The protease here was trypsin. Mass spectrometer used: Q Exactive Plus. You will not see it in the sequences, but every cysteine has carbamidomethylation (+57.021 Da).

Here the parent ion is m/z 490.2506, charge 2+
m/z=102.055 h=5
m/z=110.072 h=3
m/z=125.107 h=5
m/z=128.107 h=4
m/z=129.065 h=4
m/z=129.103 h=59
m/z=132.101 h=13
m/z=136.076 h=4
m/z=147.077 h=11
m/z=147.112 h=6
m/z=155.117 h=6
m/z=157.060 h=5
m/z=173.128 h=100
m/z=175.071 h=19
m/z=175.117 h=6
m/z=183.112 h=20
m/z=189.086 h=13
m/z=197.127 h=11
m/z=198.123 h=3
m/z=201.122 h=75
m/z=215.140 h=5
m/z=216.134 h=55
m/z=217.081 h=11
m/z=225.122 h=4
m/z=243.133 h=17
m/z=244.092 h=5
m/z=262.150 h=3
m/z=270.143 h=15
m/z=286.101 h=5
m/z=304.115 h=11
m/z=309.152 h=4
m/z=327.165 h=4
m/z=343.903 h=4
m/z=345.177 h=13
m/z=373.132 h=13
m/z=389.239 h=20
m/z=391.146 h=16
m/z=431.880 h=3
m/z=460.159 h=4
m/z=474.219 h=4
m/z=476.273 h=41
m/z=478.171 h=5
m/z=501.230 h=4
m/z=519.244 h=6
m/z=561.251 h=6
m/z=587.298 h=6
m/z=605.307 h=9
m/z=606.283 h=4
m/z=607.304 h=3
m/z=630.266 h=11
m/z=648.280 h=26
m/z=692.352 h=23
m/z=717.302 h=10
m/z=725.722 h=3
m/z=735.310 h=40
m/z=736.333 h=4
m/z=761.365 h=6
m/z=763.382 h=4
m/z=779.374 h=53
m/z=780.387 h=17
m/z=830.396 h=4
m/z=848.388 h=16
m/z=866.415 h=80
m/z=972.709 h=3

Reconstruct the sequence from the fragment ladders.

Precursor m/z 490.2506 at 2+ works out to 978.487 Da neutral mass.

From a start of water plus a proton (19.018), the y ions read from the C-terminal end:
y1 132.101: +113.083 = L/I
y3 389.239: +257.138 = a mass that would fit E + K, or R + T
y4 476.273: +87.034 = S
y5 605.307: +129.034 = E
y6 692.352: +87.045 = S
y7 779.374: +87.022 = S
y8 866.415: +87.041 = S
Interval from the last y ion to the full peptide (MH+): 113.08 = L/I

From a start of one proton (1.007), the b ions read from the N-terminal end:
b2 201.122: +200.115 = a mass that would fit L/I + S, or T + V
b(n) 848.388: +647.266 = residues not identified by this step
Last b ion to MH+ minus water: 113.10 = L/I

Combined: LSSSES[gap 257.138]L. These steps give only the mass of each gap. L = Leu or Ile.

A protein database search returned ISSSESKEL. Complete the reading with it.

257.138 = KE (calculated 257.138)
The peptide's calculated mass is 978.487 Da.

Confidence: 99%
Annotation:
* 132.101 = y1
* 389.239 = y3
* 476.273 = y4
* 605.307 = y5
* 692.352 = y6
* 779.374 = y7
* 866.415 = y8
* 201.122 = b2
* 848.388 = b8
* 243.133 = y2-H2O
* 587.298 = y5-H2O
* 761.365 = y7-H2O
* 183.112 = b2-H2O
* 270.143 = b3-H2O
* 830.396 = b8-H2O
* 173.128 = a2
* 147.077 = int(SS-CO)
* 157.060 = int(SS-H2O)
* 175.071 = int(SS)
* 189.086 = int(SE-CO)
* 198.123 = int(SK-H2O)
* 216.134 = int(SK)
* 217.081 = int(SE)
* 286.101 = int(SSE-H2O)
* 304.115 = int(SSE)
* 327.165 = int(ESK-H2O)
* 345.177 = int(ESK)
* 391.146 = int(SSSE)
* 474.219 = int(ESKE)
* 102.055 = E immonium